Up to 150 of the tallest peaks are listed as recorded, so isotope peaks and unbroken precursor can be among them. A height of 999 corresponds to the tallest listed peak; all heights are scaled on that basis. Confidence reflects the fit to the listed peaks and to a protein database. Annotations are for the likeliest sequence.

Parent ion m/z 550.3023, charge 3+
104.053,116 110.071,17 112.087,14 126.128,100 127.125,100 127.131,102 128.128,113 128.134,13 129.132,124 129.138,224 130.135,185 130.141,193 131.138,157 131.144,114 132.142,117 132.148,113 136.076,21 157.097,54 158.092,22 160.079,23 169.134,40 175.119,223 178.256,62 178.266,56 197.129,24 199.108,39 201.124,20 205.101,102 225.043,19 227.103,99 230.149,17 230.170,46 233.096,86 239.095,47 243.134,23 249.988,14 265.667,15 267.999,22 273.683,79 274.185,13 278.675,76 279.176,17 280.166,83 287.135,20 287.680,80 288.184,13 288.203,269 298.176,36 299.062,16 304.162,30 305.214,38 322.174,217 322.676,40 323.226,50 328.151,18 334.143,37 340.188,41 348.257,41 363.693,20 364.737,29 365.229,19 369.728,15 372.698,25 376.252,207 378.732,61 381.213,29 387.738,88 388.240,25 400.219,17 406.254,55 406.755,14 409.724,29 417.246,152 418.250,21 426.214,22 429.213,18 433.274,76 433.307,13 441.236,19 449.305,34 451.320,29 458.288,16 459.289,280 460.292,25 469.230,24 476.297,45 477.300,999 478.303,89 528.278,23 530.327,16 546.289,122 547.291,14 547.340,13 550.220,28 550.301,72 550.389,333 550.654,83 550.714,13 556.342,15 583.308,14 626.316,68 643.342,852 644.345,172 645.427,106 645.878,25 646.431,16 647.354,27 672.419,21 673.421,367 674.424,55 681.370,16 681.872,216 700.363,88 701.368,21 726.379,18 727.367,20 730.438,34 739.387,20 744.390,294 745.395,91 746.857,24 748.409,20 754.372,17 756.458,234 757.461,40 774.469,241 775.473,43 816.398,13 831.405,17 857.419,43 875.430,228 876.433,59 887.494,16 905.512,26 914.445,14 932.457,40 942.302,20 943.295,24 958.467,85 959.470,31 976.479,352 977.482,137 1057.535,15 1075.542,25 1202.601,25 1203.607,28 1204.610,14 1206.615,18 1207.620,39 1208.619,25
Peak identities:
104.053 → imm. M
112.087 → imm. R-NH3
126.128 → tag reporter
127.125 → tag reporter
127.131 → tag reporter
128.128 → tag reporter
128.134 → tag reporter
129.132 → tag reporter
129.138 → tag reporter
130.135 → tag reporter
130.141 → tag reporter
131.138 → tag reporter
131.144 → tag reporter
132.142 → tag reporter
132.148 → tag reporter
158.092 → y1-NH3
169.134 → internal PV-CO
175.119 → y1
197.129 → internal PV
199.108 → internal TP
201.124 → internal VT
205.101 → internal TM-CO
227.103 → internal PE
233.096 → internal TM
243.134 → internal EI
280.166 → internal TPV-H2O
287.135 → y2-NH3
298.176 → internal TPV
304.162 → y2
305.214 → cleaved tag
322.174 → y5 2+
322.676 → y5 2+ isotope
328.151 → internal TPE
334.143 → internal TMT
340.188 → internal PEI
348.257 → a1
363.693 → y6-H2O 2+
372.698 → y6 2+
376.252 → b1
400.219 → y3-NH3
417.246 → y3
418.250 → y3 isotope
429.213 → y7-H2O 2+
441.236 → internal TPEI
449.305 → a2
459.289 → b2-H2O
460.292 → b2-H2O isotope
469.230 → internal PEIE
477.300 → b2
478.303 → b2 isotope
528.278 → y4-H2O
546.289 → y4
547.291 → y4 isotope
550.301 → precursor 3+
556.342 → b3-H2O
626.316 → y5-NH3
643.342 → y5
644.345 → y5 isotope
645.427 → a4
646.431 → a4 isotope
673.421 → b4
674.424 → b4 isotope
726.379 → y6-H2O
727.367 → y6-NH3
744.390 → y6
745.395 → y6 isotope
756.458 → b5-H2O
757.461 → b5-H2O isotope
774.469 → b5
775.473 → b5 isotope
857.419 → y7-H2O
875.430 → y7
876.433 → y7 isotope
887.494 → b6-H2O
905.512 → b6
958.467 → y8-H2O
959.470 → y8-H2O isotope
976.479 → y8
977.482 → y8 isotope
1057.535 → y9-H2O
1075.542 → y9
Peptide: [TMTpro]-ATPVTMTPEIER
Probability correct: 99%
Other contenders: none close
PTMs: a TMTpro tag on the N-terminus
Molecular formula: C65[13C]7H122N16[15N]2O23S
Calculated monoisotopic mass: 1647.8826 Da
Precursor error: +1.5 ppm
Explained intensity: 75%
Bond coverage: 11 of 11
Taxon: Mus musculus
Precursor neutral mass: 1647.885 Da

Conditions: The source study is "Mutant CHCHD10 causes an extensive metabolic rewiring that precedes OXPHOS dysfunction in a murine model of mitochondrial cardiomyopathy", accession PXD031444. Sample from Mus musculus. Sample conditions: material: heart. Proteins were proteolysed with trypsin. Note that the data were acquired on Orbitrap Fusion Lumos with HCD fragmentation.